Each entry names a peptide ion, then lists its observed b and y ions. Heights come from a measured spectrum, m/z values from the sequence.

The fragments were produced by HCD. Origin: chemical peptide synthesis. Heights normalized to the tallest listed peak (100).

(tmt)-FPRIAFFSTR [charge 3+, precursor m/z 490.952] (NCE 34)
> [175.119]=85 (y_1)
> [255.637]=5 (y_4++)
> [276.167]=7 (y_2)
> [315.700]=100 (b_3++)
> [329.171]=7 (y_5++)
> [363.199]=29 (y_3)
> [372.242]=7 (b_4++)
> [377.239]=48 (b_1)
> [407.760]=11 (b_5++)
> [481.295]=44 (b_6++)
> [499.283]=2 (y_8++)
> [510.267]=62 (y_4)
> [547.809]=28 (y_9++)
> [554.829]=34 (b_7++)
> [598.345]=42 (b_8++)
> [648.869]=33 (b_9++)
> [728.373]=32 (y_6)
> [841.457]=19 (y_7)

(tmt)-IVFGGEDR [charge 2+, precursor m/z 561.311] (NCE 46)
> [175.119]=100 (y_1)
> [290.146]=18 (y_2)
> [343.254]=28 (b_1)
> [442.323]=17 (b_2)
> [476.210]=1 (y_4)
> [533.231]=4 (y_5)
> [589.391]=4 (b_3)
> [646.413]=4 (b_4)
> [680.300]=4 (y_6)
> [703.434]=4 (b_5)
> [779.368]=4 (y_7)
> [832.477]=1 (b_6)

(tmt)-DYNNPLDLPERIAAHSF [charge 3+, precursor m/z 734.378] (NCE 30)
> [166.086]=13 (y_1)
> [253.118]=19 (y_2)
> [345.197]=16 (b_1)
> [390.177]=12 (y_3)
> [461.214]=6 (y_4)
> [508.260]=4 (b_2)
> [514.270]=14 (y_9++)
> [570.812]=24 (y_10++)
> [622.303]=13 (b_3)
> [736.346]=67 (b_4)
> [778.899]=4 (b_11++)
> [835.441]=7 (b_12++)
> [870.960]=30 (b_13++)
> [906.478]=100 (b_14++)
> [975.008]=10 (b_15++)
> [1027.532]=26 (y_9)
> [1061.510]=31 (b_7)
> [1140.616]=6 (y_10)
> [1255.643]=12 (y_11)

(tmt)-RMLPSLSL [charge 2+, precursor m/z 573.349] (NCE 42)
> [132.102]=48 (y_1)
> [219.134]=67 (y_2)
> [364.228]=32 (b_4++)
> [386.271]=21 (b_1)
> [407.744]=100 (b_5++)
> [464.286]=22 (b_6++)
> [507.802]=21 (b_7++)
> [517.312]=38 (b_2)
> [630.396]=26 (b_3)
> [727.449]=2 (b_4)
> [814.481]=37 (b_5)
> [927.565]=4 (b_6)
> [1014.597]=2 (b_7)